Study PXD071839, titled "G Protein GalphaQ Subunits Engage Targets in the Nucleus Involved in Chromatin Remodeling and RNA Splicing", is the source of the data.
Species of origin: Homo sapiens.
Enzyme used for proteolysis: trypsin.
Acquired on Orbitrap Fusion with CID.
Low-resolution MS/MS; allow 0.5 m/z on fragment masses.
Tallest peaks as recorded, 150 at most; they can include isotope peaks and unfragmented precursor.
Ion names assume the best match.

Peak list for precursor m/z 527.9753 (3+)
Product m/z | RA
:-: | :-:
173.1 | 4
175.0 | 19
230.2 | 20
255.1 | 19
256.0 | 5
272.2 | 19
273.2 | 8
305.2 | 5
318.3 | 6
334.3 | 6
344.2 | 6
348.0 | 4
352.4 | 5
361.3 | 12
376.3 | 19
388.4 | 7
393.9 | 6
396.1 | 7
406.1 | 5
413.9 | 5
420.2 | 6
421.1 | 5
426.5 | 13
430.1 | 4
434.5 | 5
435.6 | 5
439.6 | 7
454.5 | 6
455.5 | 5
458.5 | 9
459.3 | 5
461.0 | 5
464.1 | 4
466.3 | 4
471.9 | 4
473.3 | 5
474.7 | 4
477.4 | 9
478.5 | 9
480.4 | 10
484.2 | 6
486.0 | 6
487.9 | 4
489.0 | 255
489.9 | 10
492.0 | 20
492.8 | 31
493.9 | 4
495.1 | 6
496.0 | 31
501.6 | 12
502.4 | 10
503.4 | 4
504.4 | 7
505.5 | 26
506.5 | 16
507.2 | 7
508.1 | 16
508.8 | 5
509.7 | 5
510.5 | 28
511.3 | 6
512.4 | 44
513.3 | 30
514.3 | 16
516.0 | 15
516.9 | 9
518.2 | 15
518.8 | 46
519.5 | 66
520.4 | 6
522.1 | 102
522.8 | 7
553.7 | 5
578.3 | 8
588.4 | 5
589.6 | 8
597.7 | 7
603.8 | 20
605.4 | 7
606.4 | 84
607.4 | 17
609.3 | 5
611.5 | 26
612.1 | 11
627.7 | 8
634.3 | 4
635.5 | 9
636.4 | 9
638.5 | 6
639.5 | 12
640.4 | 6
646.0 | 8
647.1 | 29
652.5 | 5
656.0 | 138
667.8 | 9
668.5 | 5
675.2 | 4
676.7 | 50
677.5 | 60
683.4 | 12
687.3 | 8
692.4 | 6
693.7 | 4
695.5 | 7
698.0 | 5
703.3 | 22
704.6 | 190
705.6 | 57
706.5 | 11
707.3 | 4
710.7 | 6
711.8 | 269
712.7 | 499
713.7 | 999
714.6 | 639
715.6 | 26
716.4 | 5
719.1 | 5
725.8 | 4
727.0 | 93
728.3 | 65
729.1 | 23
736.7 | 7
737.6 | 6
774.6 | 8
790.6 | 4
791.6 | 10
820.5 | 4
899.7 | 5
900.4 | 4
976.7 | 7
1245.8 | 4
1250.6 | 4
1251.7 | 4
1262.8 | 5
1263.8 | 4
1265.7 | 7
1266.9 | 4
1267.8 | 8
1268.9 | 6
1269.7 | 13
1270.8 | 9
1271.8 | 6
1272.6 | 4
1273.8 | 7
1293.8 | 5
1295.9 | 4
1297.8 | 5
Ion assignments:
y6++ 489.0
parent-H2O+++ 522.1
y8++ 603.8
b3+ 606.4
b3+ iso1 607.4
b7-H2O++ 647.1
b7++ 656.0
y3+ or b8++ 704.6
Candidates:
1. [+304.2071]-ATEGQSK[+304.2071]PR: 0.95
Modifications: a TMTpro tag on the N-terminus and a TMTpro tag on K7
Cleavages seen: 3 of 8
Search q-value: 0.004
Organism: Homo sapiens
Stretches of unproven order: T2-E3, G4-K7, P8-R9